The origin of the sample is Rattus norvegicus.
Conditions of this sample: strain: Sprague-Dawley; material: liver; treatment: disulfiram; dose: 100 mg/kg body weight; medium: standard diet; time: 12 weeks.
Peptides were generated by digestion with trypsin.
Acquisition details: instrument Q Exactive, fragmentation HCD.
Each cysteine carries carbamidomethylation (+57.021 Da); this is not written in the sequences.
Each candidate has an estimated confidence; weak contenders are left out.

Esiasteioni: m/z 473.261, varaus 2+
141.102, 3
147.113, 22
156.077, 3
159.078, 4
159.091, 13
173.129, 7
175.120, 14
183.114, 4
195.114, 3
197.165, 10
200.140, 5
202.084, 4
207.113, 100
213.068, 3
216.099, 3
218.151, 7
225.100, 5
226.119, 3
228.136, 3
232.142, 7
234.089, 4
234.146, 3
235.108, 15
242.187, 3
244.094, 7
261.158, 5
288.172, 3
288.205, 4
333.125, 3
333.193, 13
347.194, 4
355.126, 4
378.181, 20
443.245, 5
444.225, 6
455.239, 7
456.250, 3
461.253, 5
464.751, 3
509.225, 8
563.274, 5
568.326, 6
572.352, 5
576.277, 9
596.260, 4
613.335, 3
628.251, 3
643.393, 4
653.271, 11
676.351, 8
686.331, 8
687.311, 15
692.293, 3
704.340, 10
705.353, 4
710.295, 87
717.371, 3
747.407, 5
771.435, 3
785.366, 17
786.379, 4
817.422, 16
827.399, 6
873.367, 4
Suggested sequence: KIQN[Deamidated]QWK
Chance of being right: 98%
Calculated monoisotopic mass: 944.5080 Da; Bonds covered: 6 of 6; Residues the ladder does not order: none
Annotation:
141.102, 3 = unassigned
147.113, 22 = y(1)
156.077, 3 = unassigned
159.078, 4 = unassigned
159.091, 13 = imm W
173.129, 7 = unassigned
175.120, 14 = unassigned
183.114, 4 = unassigned
195.114, 3 = unassigned
197.165, 10 = unassigned
200.140, 5 = unassigned
202.084, 4 = unassigned
207.113, 100 = unassigned
213.068, 3 = unassigned
216.099, 3 = unassigned
218.151, 7 = unassigned
225.100, 5 = unassigned
226.119, 3 = unassigned
228.136, 3 = unassigned
232.142, 7 = unassigned
234.089, 4 = unassigned
234.146, 3 = unassigned
235.108, 15 = unassigned
242.187, 3 = b(2)
244.094, 7 = unassigned
261.158, 5 = unassigned
288.172, 3 = unassigned
288.205, 4 = unassigned
333.125, 3 = unassigned
333.193, 13 = y(2)
347.194, 4 = unassigned
355.126, 4 = unassigned
378.181, 20 = unassigned
443.245, 5 = y(3)-H2O
444.225, 6 = y(3)-NH3
455.239, 7 = unassigned
456.250, 3 = unassigned
461.253, 5 = y(3)
464.751, 3 = precursor-NH3++
509.225, 8 = unassigned
563.274, 5 = unassigned
568.326, 6 = unassigned
572.352, 5 = unassigned
576.277, 9 = y(4)
596.260, 4 = unassigned
613.335, 3 = b(5)
628.251, 3 = unassigned
643.393, 4 = unassigned
653.271, 11 = unassigned
676.351, 8 = unassigned
686.331, 8 = unassigned
687.311, 15 = y(5)-NH3
692.293, 3 = unassigned
704.340, 10 = y(5)
705.353, 4 = unassigned
710.295, 87 = unassigned
717.371, 3 = unassigned
747.407, 5 = unassigned
771.435, 3 = unassigned
785.366, 17 = unassigned
786.379, 4 = unassigned
817.422, 16 = y(6)
827.399, 6 = unassigned
873.367, 4 = unassigned